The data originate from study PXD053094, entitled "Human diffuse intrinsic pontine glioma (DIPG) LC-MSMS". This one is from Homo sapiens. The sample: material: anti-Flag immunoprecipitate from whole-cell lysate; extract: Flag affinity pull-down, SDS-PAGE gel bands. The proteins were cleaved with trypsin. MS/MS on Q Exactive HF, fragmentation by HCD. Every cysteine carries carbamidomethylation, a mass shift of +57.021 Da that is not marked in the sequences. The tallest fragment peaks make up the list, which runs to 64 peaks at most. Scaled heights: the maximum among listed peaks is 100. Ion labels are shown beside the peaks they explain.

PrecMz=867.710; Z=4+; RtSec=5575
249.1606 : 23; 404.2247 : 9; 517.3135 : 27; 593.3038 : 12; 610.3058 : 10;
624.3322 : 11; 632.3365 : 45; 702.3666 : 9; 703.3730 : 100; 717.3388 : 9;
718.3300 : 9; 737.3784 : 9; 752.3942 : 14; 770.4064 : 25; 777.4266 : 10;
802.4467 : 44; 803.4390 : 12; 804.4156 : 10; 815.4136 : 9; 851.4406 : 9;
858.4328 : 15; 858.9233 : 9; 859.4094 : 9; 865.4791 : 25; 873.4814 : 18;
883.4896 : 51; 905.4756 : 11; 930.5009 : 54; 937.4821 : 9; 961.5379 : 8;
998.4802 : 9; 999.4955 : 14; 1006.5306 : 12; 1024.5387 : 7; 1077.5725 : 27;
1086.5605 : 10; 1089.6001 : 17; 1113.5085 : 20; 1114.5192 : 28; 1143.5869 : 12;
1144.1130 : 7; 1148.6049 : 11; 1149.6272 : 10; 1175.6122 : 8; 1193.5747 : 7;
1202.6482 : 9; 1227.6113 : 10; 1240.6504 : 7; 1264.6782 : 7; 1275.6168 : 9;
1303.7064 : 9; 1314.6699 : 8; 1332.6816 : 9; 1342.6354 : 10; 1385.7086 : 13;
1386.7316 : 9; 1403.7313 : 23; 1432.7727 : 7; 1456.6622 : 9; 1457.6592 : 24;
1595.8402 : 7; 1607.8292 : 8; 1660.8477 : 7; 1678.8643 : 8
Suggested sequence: unidentified
Observed mass: 3466.811 Da